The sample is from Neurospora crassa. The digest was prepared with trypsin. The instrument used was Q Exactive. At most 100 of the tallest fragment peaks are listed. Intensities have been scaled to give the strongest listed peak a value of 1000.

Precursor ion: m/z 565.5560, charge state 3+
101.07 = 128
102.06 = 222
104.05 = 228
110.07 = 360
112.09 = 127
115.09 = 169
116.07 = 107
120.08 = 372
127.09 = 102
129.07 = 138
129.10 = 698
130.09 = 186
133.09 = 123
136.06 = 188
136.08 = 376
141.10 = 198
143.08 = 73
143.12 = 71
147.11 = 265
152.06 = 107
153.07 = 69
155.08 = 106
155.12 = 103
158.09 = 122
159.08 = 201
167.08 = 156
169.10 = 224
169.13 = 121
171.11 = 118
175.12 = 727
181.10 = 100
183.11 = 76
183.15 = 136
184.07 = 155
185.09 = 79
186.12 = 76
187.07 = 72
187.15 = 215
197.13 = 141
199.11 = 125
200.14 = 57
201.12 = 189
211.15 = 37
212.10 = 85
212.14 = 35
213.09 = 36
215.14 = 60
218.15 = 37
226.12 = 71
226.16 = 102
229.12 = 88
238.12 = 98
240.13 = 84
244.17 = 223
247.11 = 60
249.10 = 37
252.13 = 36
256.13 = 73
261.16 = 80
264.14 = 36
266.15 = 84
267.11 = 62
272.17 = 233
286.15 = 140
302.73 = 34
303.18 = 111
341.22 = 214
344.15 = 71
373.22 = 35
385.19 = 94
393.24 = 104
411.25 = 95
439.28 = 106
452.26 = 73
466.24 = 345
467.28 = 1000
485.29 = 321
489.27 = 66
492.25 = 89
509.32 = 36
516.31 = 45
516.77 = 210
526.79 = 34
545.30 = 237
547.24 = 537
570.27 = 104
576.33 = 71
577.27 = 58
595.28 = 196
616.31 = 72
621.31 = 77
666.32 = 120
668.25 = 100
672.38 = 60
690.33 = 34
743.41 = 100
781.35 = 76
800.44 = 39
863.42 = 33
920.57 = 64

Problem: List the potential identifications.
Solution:
1. APFS(+79.97)ANMDDAEYQR [99%]

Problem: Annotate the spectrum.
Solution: imm. Q 101.07, imm. E 102.06, imm. M 104.05, imm. R-NH3 112.09, imm. F 120.08, imm. Y 136.08, a2+ 141.10, y1-NH3+ 158.09, b2+ 169.10, y1+ 175.12, y2-NH3+ 286.15, y2+ 303.18, b4-H3PO4+ 385.19, y3+ 466.24, b6-H3PO4+ 570.27, y4-H2O+ 577.27, y4+ 595.28, y5+ 666.32, b6+ 668.25, y6+ 781.35

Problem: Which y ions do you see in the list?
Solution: y1, y2, y3, y4, y5 and y6.

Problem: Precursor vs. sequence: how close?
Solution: m/z calculated: 565.5554. Resulting error: +1.1 ppm.

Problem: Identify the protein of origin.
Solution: DUF8035 domain-containing protein (NCU08334, Q7SGS8), residues 162 to 175.